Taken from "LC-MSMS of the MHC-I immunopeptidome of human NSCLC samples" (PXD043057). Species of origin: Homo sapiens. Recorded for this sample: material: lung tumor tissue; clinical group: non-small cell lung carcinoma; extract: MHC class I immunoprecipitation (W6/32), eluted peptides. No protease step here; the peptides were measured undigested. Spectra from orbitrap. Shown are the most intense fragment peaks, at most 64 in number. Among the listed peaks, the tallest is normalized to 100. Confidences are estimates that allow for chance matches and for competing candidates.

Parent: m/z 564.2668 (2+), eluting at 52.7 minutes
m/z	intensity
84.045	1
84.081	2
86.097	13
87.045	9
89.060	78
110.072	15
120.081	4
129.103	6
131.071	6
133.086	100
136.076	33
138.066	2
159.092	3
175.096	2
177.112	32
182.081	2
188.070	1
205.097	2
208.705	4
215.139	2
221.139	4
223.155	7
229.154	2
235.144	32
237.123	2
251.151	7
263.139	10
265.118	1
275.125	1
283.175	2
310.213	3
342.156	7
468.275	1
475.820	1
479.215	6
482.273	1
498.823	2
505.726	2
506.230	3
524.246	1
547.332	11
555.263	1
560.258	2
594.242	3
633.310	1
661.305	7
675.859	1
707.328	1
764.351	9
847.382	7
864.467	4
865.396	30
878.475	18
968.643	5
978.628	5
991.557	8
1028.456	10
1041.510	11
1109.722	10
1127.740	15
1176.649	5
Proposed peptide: VYTGIDHHW [high]
Molecular formula: C53H70N14O14; Error: -0.5 ppm; Matched intensity: 32%; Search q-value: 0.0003; Protein: DDB1- and CUL4-associated factor 13 (DCAF13, Q9NV06); Location: 158-166; Organism: Homo sapiens
What each peak is:
mz,ion
205.097,y1
342.156,y2
479.215,y3
594.242,y4
707.328,y5
764.351,y6
865.396,y7
1028.456,y8
263.139,b2
847.382,y7-H2O
505.726,y8-H2O++
235.144,a2
555.263,precursor-H2O++
86.097,imm L/I
110.072,imm H
136.076,imm Y
159.092,imm W